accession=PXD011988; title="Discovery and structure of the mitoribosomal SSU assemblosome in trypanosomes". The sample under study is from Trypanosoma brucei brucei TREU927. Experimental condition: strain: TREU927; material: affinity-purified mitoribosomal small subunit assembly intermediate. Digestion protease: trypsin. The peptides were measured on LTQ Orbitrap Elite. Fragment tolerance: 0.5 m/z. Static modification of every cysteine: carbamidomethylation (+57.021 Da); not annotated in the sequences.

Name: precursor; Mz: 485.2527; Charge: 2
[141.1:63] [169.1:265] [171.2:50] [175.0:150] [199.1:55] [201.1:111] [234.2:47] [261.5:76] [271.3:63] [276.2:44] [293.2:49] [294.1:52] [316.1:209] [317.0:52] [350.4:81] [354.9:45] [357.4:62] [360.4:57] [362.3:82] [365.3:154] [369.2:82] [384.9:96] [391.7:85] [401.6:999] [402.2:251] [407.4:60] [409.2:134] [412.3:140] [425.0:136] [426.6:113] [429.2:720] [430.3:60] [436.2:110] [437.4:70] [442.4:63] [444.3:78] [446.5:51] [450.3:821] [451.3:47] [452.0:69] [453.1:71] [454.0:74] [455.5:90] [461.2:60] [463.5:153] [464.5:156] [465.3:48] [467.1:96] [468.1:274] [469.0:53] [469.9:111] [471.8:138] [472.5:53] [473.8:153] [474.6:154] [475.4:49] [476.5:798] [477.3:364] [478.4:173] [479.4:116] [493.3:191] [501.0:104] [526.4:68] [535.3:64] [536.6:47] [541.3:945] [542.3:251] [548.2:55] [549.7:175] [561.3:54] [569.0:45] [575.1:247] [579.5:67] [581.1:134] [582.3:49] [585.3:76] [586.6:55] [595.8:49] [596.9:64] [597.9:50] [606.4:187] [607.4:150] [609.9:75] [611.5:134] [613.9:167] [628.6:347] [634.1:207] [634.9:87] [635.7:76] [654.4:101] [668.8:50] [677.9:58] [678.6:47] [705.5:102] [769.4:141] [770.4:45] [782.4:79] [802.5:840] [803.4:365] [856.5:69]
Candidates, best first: {"LSDLPPGDR": "98%"}
Mods: none
Chemical formula: C41H68N12O15
Monoisotopic mass: 968.4927 Da
Share of listed intensity explained: 24%
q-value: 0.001
Precursor neutral mass: 968.491 Da
Order not shown by the fragments: P6-D8
Identified fragments: 175.0 y1+; 201.1 b2+; 316.1 b3+; 429.2 b4+; 430.3 b4+ isotope; 444.3 y4+; 476.5 p-H2O++; 541.3 y5+; 542.3 y5+ isotope; 654.4 y6+; 769.4 y7+; 770.4 y7+ isotope; 856.5 y8+